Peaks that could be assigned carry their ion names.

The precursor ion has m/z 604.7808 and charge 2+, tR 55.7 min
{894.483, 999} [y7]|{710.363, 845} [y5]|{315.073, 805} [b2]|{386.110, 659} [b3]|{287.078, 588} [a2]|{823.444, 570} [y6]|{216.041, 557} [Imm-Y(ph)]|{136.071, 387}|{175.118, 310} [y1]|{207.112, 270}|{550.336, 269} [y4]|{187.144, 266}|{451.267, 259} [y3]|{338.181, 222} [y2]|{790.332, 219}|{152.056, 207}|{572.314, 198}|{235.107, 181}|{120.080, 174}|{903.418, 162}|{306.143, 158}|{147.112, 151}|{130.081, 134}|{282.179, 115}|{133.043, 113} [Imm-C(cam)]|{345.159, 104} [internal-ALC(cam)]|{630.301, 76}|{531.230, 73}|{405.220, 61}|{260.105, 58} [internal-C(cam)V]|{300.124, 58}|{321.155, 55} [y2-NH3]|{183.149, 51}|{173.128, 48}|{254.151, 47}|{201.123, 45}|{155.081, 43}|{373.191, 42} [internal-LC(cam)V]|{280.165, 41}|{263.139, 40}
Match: AY(ph)ALC(cam)VLYR
Probability correct: 0.99
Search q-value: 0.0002
Protein match: Phosphatidylinositol 3,4,5-trisphosphate 5-phosphatase 1 (INPP5D, Q92835)
Location: 39-47
Protein's organism: Homo sapiens
Order not fixed by the main ion series: A1-Y2

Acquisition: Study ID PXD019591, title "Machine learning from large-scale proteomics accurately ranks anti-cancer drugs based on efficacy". This sample is of Homo sapiens origin. Protein digestion was performed with trypsin. The measurements were made on Q Exactive Plus.